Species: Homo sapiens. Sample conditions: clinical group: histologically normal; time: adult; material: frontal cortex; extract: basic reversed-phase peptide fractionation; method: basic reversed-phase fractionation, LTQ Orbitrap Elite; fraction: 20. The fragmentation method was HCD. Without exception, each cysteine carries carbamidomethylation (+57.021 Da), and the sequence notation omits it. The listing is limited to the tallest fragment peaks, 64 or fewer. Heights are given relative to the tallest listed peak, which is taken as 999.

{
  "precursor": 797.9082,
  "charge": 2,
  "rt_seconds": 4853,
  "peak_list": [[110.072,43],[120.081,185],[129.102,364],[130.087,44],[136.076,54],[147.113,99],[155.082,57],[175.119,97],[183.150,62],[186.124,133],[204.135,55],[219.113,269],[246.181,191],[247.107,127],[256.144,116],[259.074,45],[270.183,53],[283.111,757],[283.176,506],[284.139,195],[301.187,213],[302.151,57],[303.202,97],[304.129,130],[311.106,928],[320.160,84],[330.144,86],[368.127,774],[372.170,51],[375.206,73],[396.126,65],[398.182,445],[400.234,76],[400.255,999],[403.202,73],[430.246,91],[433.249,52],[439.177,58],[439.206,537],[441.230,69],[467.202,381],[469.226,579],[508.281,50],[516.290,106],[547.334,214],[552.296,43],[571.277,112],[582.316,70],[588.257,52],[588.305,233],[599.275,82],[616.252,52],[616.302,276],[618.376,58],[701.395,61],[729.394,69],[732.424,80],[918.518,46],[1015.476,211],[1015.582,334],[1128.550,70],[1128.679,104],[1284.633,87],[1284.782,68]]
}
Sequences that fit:
- M(ox)YGVLPWNAFPGKV, probability 99%
Molecular formula: C77H111N17O18S
Precursor error: +0.3 ppm
Precursor neutral mass: 1593.802 Da
Order not fixed by the main ion series: M1-Y2, V4-F10, K13-V14
Fragment matches: 246.181 (y2), 303.202 (y3), 400.255 (y4), 311.106 (b2), 368.127 (b3), 247.107 (b2-CH4SO), 304.129 (b3-CH4SO), 283.111 (a2), 270.183 (internal GVL), 283.176 (internal PGK), 302.151 (internal FPG), 320.160 (internal YGV), 398.182 (internal PWN), 430.246 (internal FPGK), 120.081 (Imm-F), 136.076 (Imm-Y)